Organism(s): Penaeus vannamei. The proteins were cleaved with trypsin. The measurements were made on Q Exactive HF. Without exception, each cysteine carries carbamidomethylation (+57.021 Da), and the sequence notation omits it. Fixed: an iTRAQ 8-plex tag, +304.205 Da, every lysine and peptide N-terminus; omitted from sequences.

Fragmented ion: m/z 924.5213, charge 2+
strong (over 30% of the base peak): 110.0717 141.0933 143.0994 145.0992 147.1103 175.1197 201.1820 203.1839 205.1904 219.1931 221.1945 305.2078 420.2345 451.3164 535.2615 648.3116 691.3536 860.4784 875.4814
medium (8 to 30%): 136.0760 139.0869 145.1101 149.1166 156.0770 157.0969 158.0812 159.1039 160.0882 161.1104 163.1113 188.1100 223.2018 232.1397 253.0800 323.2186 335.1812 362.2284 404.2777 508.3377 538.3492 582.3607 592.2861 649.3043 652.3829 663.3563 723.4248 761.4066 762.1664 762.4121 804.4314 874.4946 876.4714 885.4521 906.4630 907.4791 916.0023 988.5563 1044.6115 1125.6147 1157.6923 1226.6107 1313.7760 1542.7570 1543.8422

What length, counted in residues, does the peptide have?
The peptide is 12 residues long.

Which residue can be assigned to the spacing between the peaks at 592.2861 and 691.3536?
The peaks are 99.0675 apart, matching valine (V) with residue mass 99.0684.

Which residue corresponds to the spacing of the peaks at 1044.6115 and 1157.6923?
The gap amounts to 113.0808; the matching residue is leucine or isoleucine (L/I) at residue mass 113.0841.

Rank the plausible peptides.
DDGVLAIHANSK
Confidence in the match: 0.99

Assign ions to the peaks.
110.07 is Imm-H, 420.23 is b1, 451.32 is y1, 535.26 is b2, 538.35 is y2, 592.29 is b3, 652.38 is y3, 663.36 is a4, 691.35 is b4, 723.42 is y4, 804.43 is b5, 860.48 is y5, 875.48 is b6, 916.00 is parent-NH3 2+, 988.56 is b7, 1044.61 is y7, 1125.61 is b8, 1157.69 is y8, 1313.78 is y10

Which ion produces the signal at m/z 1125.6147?
The annotation at m/z 1125.6147 is b8, which stands for the first 8 residues (DDGVLAIH), charge 1+.